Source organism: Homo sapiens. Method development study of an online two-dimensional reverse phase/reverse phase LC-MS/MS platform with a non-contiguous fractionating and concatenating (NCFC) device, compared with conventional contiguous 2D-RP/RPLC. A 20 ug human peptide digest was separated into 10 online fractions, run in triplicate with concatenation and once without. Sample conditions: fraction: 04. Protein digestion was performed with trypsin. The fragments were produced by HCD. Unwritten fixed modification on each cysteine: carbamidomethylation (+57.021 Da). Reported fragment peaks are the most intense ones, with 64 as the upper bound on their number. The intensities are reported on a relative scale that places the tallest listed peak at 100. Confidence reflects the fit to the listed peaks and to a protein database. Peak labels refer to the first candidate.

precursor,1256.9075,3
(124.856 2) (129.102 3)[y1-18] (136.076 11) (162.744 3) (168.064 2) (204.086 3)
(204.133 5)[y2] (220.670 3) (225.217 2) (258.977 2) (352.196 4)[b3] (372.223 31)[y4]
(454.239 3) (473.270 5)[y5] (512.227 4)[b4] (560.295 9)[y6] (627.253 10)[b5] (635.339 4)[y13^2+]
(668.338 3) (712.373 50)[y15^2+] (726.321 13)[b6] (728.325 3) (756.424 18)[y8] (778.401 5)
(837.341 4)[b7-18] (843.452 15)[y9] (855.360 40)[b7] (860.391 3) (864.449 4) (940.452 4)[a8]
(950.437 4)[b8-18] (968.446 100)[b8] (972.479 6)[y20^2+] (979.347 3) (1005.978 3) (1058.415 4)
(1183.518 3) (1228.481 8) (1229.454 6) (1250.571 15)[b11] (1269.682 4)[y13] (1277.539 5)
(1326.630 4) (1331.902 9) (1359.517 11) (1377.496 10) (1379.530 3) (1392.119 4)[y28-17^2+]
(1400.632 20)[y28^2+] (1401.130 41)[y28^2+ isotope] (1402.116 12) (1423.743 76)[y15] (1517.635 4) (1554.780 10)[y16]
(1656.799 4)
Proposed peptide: THLCDVEIPGQGPMCESNSTMPGPSLESPVSTPAGK isolated at M+1
Estimated probability: 90%
Mods: only the fixed ones
Elemental formula: C156H251N43O57S4
Explained intensity: 78%
Bond coverage: 17 of 35
Taxon: Homo sapiens
Order not shown by the fragments: T1-L3, P9-Q11, G12-E16, S17-T20, P22-G23, P24-E27, P29-V30, P33-A34, G35-K36